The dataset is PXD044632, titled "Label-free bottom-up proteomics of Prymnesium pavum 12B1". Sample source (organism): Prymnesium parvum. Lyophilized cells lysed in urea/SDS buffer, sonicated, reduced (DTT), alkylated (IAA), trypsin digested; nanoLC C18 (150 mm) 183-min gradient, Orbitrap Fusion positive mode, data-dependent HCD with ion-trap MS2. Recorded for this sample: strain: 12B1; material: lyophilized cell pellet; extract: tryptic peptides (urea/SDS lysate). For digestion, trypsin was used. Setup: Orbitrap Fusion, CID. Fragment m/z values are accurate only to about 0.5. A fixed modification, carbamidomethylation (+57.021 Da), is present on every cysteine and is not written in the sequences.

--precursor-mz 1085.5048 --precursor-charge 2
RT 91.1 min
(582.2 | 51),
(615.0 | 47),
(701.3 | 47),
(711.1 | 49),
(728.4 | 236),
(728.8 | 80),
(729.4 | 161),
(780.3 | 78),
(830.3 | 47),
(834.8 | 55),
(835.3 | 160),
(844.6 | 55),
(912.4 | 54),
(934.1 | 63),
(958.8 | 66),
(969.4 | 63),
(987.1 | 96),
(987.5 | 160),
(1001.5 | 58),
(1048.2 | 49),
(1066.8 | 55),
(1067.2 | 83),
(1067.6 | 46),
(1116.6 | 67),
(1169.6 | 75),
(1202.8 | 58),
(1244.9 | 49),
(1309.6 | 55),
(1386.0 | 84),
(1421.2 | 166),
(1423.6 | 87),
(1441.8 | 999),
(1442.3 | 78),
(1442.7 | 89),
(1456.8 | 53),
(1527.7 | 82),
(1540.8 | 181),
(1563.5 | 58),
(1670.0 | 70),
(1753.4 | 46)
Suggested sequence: GAQDEEVPDLDGTDPTIELR (good, 90%)
Calculated monoisotopic mass: 2169.0073 Da; Cleavages seen: 6 of 19; Organism: Prymnesium parvum
Peak identities:
701.3	a7
728.4	y6
835.3	y15²⁺
1001.5	y9
1048.2	y19-H2O²⁺
1116.6	y10
1169.6	b11
1309.6	b13-H2O
1423.6	y13-H2O
1441.8	y13
1540.8	y14
1670.0	y15